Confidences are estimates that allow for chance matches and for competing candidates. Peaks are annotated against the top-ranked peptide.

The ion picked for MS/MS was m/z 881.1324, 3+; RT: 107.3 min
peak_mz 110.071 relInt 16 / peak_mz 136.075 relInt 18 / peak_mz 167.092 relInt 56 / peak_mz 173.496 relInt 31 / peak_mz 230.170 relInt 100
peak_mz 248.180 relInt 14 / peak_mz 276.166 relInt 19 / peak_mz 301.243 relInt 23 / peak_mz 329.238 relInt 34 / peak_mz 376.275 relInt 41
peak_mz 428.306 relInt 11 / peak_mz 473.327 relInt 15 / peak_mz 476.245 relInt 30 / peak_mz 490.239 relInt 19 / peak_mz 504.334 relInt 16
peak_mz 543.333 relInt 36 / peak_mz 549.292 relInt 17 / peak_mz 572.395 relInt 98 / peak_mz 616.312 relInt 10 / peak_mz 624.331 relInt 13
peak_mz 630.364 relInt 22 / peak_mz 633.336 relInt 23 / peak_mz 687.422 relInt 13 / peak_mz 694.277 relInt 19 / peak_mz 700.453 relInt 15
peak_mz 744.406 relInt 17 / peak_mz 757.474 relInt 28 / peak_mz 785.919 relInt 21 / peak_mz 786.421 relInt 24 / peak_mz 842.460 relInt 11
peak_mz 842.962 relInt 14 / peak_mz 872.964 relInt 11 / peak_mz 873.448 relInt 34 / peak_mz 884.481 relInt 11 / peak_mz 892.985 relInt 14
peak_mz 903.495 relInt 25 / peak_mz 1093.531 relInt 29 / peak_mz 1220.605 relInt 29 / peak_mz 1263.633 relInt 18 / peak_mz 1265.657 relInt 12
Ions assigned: 110.071: imm H, 136.075: imm Y, 230.170: tag ion, 301.243: a1, 329.238: b1, 376.275: y1, 473.327: a3, 549.292: y7^2, 572.395: y3, 624.331: y9-H2O^2, 630.364: b4, 633.336: y9^2, 687.422: y4, 694.277: internal PAH(cam)TDD, 744.406: b5, 873.448: b6, 903.495: y6, 1093.531: b8, 1263.633: b10, 1265.657: y9
Peptide candidates:
- (tmt)-VTAENEYGIGLPAH(cam)TDDPVK(tmt) (confidence 90%)
Monoisotopic mass: 2640.3801 Da
Intensity explained: 58%
Cleavages seen: 12 of 19
Precursor neutral mass: 2640.375 Da
Residues the ladder does not order: T2-E4, Y7-G8, I9-G10, P12-A13, T15-D16, P18-V19

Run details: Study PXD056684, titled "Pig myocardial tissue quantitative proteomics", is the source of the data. Sample from Sus scrofa domesticus. Sample conditions: strain: Large White; material: myocardial tissue. Protease used: trypsin. Mass spectrometer: Orbitrap Fusion. Fragmentation method: HCD.